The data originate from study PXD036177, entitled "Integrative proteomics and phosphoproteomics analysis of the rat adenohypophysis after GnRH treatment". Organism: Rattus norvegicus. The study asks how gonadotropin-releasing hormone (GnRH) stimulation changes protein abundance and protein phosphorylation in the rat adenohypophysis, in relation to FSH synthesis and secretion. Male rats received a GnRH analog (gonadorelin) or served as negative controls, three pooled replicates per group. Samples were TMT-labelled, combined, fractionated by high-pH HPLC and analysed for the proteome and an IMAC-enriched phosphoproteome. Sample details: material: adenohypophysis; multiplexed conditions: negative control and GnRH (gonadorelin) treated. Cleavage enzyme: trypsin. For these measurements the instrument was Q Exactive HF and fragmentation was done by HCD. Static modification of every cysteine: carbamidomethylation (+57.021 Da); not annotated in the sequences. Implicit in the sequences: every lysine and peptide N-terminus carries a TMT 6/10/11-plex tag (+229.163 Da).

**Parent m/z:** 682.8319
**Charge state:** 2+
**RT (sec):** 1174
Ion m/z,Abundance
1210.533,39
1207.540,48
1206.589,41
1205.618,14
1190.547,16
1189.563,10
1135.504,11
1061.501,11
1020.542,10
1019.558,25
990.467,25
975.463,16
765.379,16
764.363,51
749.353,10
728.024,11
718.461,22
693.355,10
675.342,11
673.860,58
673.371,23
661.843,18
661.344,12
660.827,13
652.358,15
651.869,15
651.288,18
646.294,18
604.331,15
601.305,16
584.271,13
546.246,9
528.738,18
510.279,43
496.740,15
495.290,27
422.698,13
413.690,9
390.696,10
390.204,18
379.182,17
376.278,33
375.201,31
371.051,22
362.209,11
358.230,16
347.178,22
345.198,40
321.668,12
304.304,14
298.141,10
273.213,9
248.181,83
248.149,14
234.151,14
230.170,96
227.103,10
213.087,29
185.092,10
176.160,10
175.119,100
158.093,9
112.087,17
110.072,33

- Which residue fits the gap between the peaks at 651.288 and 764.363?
  Delta = 113.075; match: leucine or isoleucine (L/I) (residue mass 113.084).

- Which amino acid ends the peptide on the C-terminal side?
  The residue is arginine (R).

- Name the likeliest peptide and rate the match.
  CCTLPEAQ(deam)R, almost certain, 99%

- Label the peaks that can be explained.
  [(175.12, "y1"), (375.20, "y3"), (975.46, "y8"), (390.20, "b1"), (651.29, "b3"), (764.36, "b4"), (990.47, "b6"), (1061.50, "b7"), (1190.55, "b8"), (158.09, "y1-NH3"), (584.27, "y5-NH3"), (362.21, "a1"), (298.14, "int(PEA)"), (112.09, "Imm-R-NH3"), (230.17, "whole tag")]

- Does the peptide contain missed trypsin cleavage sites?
  None were missed.